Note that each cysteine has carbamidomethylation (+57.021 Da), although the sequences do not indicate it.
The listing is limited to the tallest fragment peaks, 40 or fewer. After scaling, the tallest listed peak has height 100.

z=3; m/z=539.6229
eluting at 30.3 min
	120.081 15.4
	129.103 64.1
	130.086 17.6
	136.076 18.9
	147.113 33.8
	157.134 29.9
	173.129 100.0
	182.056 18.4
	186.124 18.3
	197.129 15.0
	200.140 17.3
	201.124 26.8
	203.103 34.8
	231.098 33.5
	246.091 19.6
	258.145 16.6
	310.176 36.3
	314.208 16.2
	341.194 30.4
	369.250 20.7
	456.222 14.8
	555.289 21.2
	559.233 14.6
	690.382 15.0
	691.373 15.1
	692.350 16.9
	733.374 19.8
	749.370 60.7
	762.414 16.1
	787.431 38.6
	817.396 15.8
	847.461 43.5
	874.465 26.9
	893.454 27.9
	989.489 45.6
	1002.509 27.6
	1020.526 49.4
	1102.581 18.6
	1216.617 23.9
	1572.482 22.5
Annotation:
ion	m/z
y1 +K	147.113
y7	690.382
y8 +P	787.431
y9 +S	874.465
y10 +D	989.489
y11 +I	1102.581
y12 +N	1216.617
b2 +TV	201.124
y1-H2O	129.103
y1-NH3	130.086
a2	173.129
Leading candidate: TVTVNIDSPGEAGTKK
Chance of being right: 99%
PTMs: none; Theoretical neutral mass: 1615.8417 Da; Backbone bonds with an ion: 8 of 15; Measured neutral mass: 1615.847 Da; Residues whose order the peaks leave open: T1-V2, T3-V4, G10-K15
Probably co-isolated: VHM(+15.99)NVGTIGHVDHGK (3+, m/z 539.60): y3 341.194, y4 456.222, y5 555.289, y6 692.350, y7 749.370, y10 1020.526

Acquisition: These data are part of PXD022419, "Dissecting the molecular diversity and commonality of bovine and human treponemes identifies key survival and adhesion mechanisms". Sample conditions: organism: Treponema phagedenis; material: cell pellet. Proteins were subjected to digestion with trypsin. Instrument of acquisition: Q Exactive.